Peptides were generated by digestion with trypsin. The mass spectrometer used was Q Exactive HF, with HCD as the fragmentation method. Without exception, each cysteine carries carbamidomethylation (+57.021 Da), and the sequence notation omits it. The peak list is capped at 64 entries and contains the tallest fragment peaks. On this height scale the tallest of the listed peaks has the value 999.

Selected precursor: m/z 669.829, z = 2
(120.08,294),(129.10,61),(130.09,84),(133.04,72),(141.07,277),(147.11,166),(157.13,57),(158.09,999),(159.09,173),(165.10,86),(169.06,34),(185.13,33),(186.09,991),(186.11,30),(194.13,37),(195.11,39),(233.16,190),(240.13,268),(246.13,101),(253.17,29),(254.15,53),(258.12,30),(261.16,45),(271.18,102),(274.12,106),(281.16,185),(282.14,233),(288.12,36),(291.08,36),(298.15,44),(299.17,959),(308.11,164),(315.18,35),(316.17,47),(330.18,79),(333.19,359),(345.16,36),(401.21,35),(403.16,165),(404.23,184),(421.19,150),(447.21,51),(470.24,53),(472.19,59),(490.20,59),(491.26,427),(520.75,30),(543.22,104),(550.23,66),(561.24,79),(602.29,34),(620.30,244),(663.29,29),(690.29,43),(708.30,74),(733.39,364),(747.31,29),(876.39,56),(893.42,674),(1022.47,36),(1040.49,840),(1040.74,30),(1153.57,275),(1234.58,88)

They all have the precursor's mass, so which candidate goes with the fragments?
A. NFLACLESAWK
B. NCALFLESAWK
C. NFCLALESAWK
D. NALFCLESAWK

Final answer: D, NALFCLESAWK. Count the b and y ions that match: 8 for A, 6 for B, 6 for C and 13 for D.

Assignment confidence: near certain
Peak identities: a2 158.09 | b2 186.09 | b3 299.17 | y8 1040.49 | y7 893.42 | y4 491.26 | y6 733.39 | y2 333.19 | imm. F 120.08 | y9 1153.57 | y5 620.30 | b3-NH3 282.14 | internal-LF-CO 233.16 | b3-H2O 281.16 | y3 404.23 | imm. W 159.09 | y1 147.11 | internal-CLE 403.16 | internal-FC 308.11 | internal-LFC 421.19 | internal-CL 274.12 | a3 271.18 | internal-CL-CO 246.13 | y1-NH3 130.09 | imm. C(cam) 133.04 | internal-FCLE 550.23 | y1-H2O 129.10 | internal-CLES 490.20 | internal-AL-CO 157.13 | y7-NH3 876.39 | y7++ 447.21 | y2-NH3 316.17 | internal-LF 261.16 | internal-ESA 288.12 | internal-SAW 345.16 | y8-H2O 1022.47 | y2-H2O 315.18 | b2-NH3 169.06 | y5-H2O 602.29 | internal-AL 185.13 | y8++ 520.75 | internal-AW 258.12